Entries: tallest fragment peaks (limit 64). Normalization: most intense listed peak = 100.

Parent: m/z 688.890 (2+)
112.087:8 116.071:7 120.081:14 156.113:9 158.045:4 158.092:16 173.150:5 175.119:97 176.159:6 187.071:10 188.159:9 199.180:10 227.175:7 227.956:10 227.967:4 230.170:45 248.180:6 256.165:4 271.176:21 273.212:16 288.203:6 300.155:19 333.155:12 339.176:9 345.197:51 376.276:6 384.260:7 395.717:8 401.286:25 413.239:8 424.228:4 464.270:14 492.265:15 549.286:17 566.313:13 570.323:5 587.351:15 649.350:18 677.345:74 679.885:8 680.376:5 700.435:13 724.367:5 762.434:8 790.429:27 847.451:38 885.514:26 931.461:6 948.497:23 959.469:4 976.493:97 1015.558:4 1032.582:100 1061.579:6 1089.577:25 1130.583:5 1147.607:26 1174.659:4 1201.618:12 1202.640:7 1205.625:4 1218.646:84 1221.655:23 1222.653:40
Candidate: (tmt)-DFGQLGELLR
Match probability: 99%
Mods: a TMT 6/10/11-plex tag on the N-terminus | Monoisotopic mass: 1375.7663 Da | Share of listed intensity explained: 73% | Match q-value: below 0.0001 | Source protein: Protein ref(2)P (ref(2)P, P14199) | Measured neutral mass: 1375.765 Da | Residues the ladder does not order: none
Fragment matches:
112.087 8 immonium R-NH3
116.071 7 ?
120.081 14 immonium F
156.113 9 ?
158.045 4 ?
158.092 16 y1-NH3
173.150 5 ?
175.119 97 y1
176.159 6 ?
187.071 10 int. GE
188.159 9 ?
199.180 10 int. LL-CO
227.175 7 int. LL
227.956 10 ?
227.967 4 ?
230.170 45 intact tag
248.180 6 ?
256.165 4 ?
271.176 21 y2-NH3
273.212 16 ?
288.203 6 y2
300.155 19 int. LGE
333.155 12 int. FGQ
339.176 9 ?
345.197 51 b1
376.276 6 ?
384.260 7 y3-NH3
395.717 8 ?
401.286 25 y3
413.239 8 int. LGEL
424.228 4 ?
464.270 14 a2
492.265 15 b2
549.286 17 b3
566.313 13 ?
570.323 5 y5-NH3
587.351 15 y5
649.350 18 a4
677.345 74 b4
679.885 8 parent-H2O^2
680.376 5 parent-NH3^2
700.435 13 y6
724.367 5 ?
762.434 8 a5
790.429 27 b5
847.451 38 b6
885.514 26 y8
931.461 6 ?
948.497 23 a7
959.469 4 b7-NH3
976.493 97 b7
1015.558 4 y9-NH3
1032.582 100 y9
1061.579 6 a8
1089.577 25 b8
1130.583 5 ?
1147.607 26 ?
1174.659 4 ?
1201.618 12 ?
1202.640 7 ?
1205.625 4 ?
1218.646 84 ?
1221.655 23 ?
1222.653 40 ?

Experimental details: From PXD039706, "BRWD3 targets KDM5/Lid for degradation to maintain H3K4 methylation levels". Species: Drosophila melanogaster. The sample: material: embryos; time: 18-24 h after egg laying; extract: anti-HA immunoprecipitation; mixed conditions: BRWD3-HA IP and Oregon-R control IP, 3 replicates each. The proteins had been digested by trypsin. Peptides were fragmented with HCD and the spectra were recorded on Orbitrap Fusion.